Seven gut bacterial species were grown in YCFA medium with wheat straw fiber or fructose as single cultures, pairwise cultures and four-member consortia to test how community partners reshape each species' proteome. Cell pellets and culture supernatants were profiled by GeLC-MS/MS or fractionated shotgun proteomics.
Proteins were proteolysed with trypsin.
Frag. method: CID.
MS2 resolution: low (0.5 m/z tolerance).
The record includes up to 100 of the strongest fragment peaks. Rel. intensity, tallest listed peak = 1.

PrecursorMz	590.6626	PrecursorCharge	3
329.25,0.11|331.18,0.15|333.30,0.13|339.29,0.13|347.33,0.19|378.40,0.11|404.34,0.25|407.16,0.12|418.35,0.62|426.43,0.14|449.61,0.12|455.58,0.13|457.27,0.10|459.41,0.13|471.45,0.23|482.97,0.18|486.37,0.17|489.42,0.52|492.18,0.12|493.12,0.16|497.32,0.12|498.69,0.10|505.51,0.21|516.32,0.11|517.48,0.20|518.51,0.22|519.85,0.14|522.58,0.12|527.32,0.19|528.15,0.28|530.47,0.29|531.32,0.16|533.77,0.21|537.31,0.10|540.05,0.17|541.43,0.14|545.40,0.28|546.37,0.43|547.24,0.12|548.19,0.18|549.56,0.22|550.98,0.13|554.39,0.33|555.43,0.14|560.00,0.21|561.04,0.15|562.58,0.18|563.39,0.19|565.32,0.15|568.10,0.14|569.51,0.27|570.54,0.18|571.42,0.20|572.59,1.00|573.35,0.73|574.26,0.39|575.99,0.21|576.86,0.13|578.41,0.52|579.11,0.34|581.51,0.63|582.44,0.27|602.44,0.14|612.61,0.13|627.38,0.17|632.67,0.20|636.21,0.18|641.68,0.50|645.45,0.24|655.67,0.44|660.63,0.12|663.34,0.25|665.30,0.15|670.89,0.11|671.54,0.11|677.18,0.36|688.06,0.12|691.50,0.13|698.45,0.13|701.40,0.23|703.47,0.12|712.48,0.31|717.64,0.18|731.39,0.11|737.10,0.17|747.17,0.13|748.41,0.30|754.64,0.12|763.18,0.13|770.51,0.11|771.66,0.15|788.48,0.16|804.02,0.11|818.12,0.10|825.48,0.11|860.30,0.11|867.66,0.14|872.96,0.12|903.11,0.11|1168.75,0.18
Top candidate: VNDKVVVLDADLAAATR
Posterior probability: 99%
Competing matches: none found
Intensity explained: 20%
Cleavages seen: 11 of 16
Protein match: Transketolase (SAMN02745229_00876, A0A1M5V571)
Location: 23-39
Organism: Butyrivibrio fibrisolvens
Residues the ladder does not order: V1-D3, A15-R17
Peak labels: 418.35 (y4) | 489.42 (y5) | 641.68 (b12^2) | 655.67 (b6) | 677.18 (b13^2) | 712.48 (b14^2) | 347.33 (y3) | 1168.75 (b11) | 717.64 (y7) | 788.48 (y8) | 867.66 (b8) | 602.44 (y6) | 754.64 (b7) | 492.18 (b9^2) | 329.25 (b3) | 457.27 (b4)